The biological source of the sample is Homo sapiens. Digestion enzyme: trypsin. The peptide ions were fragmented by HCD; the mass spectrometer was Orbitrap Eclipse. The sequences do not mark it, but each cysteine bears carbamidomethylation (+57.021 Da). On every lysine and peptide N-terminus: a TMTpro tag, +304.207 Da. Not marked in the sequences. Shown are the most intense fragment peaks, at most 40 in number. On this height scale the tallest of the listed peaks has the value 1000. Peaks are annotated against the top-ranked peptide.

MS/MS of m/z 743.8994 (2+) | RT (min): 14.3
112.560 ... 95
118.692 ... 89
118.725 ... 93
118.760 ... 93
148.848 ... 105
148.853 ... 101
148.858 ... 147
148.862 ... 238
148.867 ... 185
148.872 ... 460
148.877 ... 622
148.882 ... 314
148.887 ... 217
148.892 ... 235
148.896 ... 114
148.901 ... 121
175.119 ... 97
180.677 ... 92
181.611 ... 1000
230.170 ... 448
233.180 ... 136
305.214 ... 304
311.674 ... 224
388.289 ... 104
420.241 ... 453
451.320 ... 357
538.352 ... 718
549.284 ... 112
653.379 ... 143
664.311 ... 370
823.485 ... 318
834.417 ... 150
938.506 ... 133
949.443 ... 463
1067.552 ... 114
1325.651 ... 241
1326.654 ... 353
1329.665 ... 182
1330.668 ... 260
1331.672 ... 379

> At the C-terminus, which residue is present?
K, lysine.

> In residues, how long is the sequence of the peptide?
The peptide is 8 residues long.

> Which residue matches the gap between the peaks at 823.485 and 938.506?
A gap of 115.021 fits aspartate (D), residue mass 115.027.

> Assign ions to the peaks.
{"305.214": "cleaved tag", "420.241": "b1", "451.320": "y1", "538.352": "y2", "549.284": "b2", "653.379": "y3", "664.311": "b3", "823.485": "y5", "834.417": "b5", "938.506": "y6", "949.443": "b6", "1067.552": "y7"}

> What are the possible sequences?
DEDGLDSK, probability 99%